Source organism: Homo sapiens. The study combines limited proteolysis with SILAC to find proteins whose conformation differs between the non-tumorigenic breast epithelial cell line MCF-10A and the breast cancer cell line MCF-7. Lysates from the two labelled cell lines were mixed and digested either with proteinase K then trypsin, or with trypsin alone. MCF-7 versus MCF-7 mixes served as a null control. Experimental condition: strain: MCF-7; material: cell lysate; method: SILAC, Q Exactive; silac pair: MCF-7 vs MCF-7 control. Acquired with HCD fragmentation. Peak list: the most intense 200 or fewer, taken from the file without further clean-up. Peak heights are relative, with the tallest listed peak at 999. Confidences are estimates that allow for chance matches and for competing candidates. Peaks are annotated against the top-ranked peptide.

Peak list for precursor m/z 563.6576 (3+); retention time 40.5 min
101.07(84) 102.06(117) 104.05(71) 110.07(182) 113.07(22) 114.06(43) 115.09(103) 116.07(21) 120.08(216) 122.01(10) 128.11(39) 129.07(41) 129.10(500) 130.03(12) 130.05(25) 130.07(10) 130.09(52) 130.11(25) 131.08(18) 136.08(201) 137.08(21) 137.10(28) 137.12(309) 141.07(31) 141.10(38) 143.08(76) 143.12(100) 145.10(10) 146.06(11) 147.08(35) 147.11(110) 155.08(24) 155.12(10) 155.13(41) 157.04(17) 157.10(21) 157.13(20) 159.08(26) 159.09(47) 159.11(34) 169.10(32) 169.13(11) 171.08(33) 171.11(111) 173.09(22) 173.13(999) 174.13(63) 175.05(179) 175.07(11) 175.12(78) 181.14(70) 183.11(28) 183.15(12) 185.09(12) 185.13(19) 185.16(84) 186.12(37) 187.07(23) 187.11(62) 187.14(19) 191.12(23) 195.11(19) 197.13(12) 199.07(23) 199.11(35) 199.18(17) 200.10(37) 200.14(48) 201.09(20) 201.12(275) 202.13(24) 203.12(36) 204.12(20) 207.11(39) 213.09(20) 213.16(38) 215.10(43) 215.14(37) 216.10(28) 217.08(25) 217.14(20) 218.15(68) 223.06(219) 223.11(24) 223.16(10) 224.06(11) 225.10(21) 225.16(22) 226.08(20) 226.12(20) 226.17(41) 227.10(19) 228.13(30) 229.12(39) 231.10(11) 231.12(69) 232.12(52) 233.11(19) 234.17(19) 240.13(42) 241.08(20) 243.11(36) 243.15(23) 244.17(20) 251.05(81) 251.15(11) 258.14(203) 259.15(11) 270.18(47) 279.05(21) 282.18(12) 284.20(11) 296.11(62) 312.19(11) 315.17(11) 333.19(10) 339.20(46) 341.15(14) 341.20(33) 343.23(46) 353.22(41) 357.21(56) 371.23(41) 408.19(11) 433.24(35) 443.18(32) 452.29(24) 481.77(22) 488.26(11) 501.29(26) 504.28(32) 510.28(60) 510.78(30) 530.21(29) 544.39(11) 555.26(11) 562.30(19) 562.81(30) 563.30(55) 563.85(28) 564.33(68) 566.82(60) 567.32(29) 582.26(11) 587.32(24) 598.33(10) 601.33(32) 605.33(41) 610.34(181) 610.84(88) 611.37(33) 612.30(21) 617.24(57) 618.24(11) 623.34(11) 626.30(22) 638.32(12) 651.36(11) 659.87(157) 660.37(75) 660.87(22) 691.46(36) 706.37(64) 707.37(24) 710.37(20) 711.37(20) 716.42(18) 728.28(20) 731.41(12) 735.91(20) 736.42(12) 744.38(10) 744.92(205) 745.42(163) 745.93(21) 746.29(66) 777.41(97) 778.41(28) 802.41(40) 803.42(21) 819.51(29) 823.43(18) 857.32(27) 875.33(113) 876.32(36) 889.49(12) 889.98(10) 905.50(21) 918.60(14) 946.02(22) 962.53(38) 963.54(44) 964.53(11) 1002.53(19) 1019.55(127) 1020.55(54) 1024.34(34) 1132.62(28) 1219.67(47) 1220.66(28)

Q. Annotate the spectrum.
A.
147.11 y1+ +K
218.15 y2+ +A
433.24 y4+ +SQ
504.28 y5+ +A
605.33 y6+ +T
706.37 y7+ +T
777.41 y8+ +A
905.50 y9+ +K
962.53 y10+ +G
481.77 y10++
1019.55 y11+ +G
510.28 y11++
566.82 y12++ +L
1219.67 y13+ +S
610.34 y13++
659.87 y14++ +V
744.92 y16++ +GL
201.12 b2+ +SL
258.14 b3+ +G
371.23 b4+ +L
129.10 y1-H2O+
130.09 y1-NH3+
200.14 y2-H2O+
587.32 y6-H2O+
1002.53 y11-NH3+
601.33 y13-H2O++
735.91 y16-H2O++
183.11 b2-H2O+
240.13 b3-H2O+
353.22 b4-H2O+
452.29 b5-H2O+
173.13 a2+
343.23 a4+
228.13 int. LGG
243.15 int. GGK
270.18 int. GLV
284.20 int. LGL
315.17 int. SLGG
357.21 int. GLVS
101.07 imm(Q)
174.13 a2+ 13C
202.13 b2+ 13C
259.15 b3+ 13C
510.78 y11++ 13C
567.32 y12++ 13C
610.84 y13++ 13C
660.37 y14++ 13C
660.87 y14++ 13C2
707.37 y7+ 13C
736.42 y16-H2O++ 13C
745.42 y16++ 13C
745.93 y16++ 13C2
778.41 y8+ 13C
963.54 y10+ 13C
1020.55 y11+ 13C

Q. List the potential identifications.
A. SLGLVSLGGKATTASQAK
Chance of being right: 99%
Next best: none

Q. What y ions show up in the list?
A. y1, y2, y4, y5, y6, y7, y8, y9, y10, y11, y12, y13, y14 and y16.